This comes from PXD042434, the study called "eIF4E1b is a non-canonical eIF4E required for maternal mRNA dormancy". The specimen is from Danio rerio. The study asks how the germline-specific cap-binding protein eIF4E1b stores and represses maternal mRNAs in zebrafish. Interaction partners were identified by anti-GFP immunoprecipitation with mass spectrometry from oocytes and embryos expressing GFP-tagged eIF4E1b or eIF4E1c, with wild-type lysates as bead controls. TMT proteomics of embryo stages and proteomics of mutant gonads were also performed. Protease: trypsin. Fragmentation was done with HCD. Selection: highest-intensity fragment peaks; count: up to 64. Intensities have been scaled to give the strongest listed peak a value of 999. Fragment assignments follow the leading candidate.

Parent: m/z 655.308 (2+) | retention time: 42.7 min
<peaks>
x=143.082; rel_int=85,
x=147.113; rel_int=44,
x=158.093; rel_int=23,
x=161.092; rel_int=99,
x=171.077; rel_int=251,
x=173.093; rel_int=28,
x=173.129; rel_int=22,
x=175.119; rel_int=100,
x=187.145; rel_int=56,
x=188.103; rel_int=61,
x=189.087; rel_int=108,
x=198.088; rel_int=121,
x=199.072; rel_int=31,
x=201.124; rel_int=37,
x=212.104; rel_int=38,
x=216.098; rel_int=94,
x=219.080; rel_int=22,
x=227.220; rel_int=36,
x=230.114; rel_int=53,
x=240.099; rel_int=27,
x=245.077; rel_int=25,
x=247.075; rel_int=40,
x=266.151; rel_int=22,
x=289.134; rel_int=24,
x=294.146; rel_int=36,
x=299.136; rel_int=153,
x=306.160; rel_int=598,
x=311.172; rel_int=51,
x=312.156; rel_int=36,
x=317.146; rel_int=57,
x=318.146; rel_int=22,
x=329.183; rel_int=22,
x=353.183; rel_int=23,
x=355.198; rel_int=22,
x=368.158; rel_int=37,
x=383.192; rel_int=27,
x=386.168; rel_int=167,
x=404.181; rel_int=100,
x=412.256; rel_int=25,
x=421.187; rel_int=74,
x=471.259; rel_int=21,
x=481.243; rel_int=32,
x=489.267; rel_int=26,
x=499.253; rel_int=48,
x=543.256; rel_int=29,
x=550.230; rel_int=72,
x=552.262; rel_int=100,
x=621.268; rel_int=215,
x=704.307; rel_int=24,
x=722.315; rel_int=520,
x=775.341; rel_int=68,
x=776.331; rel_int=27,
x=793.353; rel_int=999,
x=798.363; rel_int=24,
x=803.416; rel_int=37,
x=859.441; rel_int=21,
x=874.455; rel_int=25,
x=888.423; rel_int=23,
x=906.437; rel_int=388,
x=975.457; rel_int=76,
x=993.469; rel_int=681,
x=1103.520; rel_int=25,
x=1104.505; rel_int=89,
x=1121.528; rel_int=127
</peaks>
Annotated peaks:
ion	m/z
y1-17	158.093
a2	161.092
b2-18	171.077
internal-AT	173.093
internal-SL-28	173.129
y1	175.119
internal-QS-28	188.103
b2	189.087
internal-QS-18	198.088
internal-SL	201.124
internal-TQ-18	212.104
internal-QS	216.098
internal-DM-28	219.080
internal-TQ	230.114
internal-ED	245.077
internal-DM	247.075
y2-17	289.134
b3-18	299.136
y2	306.160
internal-QSL-18	311.172
b3	317.146
internal-QSL	329.183
b4-18	386.168
b4	404.181
y3	421.187
b5-18	499.253
y4	550.230
y10-18^2	552.262
y5	621.268
y6-18	704.307
y6	722.315
y7-18	775.341
y7-17	776.331
y7	793.353
y8-18	888.423
y8	906.437
y9-18	975.457
y9	993.469
y10-18	1103.520
y10-17	1104.505
y10	1121.528
Likeliest peptide: STQSLATAEDMR
Conf.: 0.99
Alternatives: none close
Modified residues: none
Theoretical neutral mass: 1308.5980 Da
Matched intensity: 89%
Bonds covered: 10 of 11
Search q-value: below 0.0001
From protein: Uncharacterized protein LOC553299 (im:7160392, F1QY25)
Position in protein: 8-19
Protein's organism: Danio rerio
Order taken from the database: S1-T2